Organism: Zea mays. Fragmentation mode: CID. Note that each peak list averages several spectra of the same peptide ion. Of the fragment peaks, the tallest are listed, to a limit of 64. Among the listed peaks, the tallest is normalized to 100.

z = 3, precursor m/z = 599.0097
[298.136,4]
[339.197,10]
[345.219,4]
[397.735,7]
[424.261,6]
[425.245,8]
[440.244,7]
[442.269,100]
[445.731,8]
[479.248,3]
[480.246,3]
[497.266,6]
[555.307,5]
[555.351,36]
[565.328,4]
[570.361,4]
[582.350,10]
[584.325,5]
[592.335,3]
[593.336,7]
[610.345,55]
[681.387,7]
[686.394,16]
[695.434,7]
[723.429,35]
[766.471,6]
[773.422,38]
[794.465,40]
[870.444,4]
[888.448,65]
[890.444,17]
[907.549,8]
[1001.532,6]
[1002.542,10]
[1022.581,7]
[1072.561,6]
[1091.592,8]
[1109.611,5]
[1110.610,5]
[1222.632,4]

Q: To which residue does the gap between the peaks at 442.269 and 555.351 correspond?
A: The separation is 113.082, consistent with leucine or isoleucine (L/I) at residue mass 113.084.

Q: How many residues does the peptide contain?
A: Number of residues: 17.

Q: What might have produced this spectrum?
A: PLQTGLIAIDSMIPIGR
Confidence in the match: almost certain, 99%

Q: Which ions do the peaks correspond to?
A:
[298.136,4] [unassigned]
[339.197,10] [b3]
[345.219,4] [y3]
[397.735,7] [unassigned]
[424.261,6] [y4-H2O]
[425.245,8] [y4-NH3]
[440.244,7] [b4]
[442.269,100] [y4]
[445.731,8] [unassigned]
[479.248,3] [b5-H2O]
[480.246,3] [b5-NH3]
[497.266,6] [b5]
[555.307,5] [unassigned]
[555.351,36] [y5]
[565.328,4] [unassigned]
[570.361,4] [unassigned]
[582.350,10] [a6]
[584.325,5] [y11-H2O^2+]
[592.335,3] [b6-H2O]
[593.336,7] [y11^2+]
[610.345,55] [b6]
[681.387,7] [unassigned]
[686.394,16] [y6]
[695.434,7] [a7]
[723.429,35] [b7]
[766.471,6] [a8]
[773.422,38] [y7]
[794.465,40] [b8]
[870.444,4] [y8-H2O]
[888.448,65] [y8]
[890.444,17] [unassigned]
[907.549,8] [b9]
[1001.532,6] [y9]
[1002.542,10] [unassigned]
[1022.581,7] [b10]
[1072.561,6] [y10]
[1091.592,8] [b11-H2O]
[1109.611,5] [b11]
[1110.610,5] [b11 13C]
[1222.632,4] [b12-H2O]

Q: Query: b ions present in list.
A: b3, b4, b5, b6, b7, b8, b9, b10 and b11.

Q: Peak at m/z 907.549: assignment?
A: What appears at m/z 907.549 is b9, namely the first 9 residues (PLQTGLIAI), charge 1+.

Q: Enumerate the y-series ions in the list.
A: y3, y4, y5, y6, y7, y8, y9, y10 and y11.

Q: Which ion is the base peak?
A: Ion y4 is the peak at m/z 442.269: the last 4 residues (PIGR), charge 1+.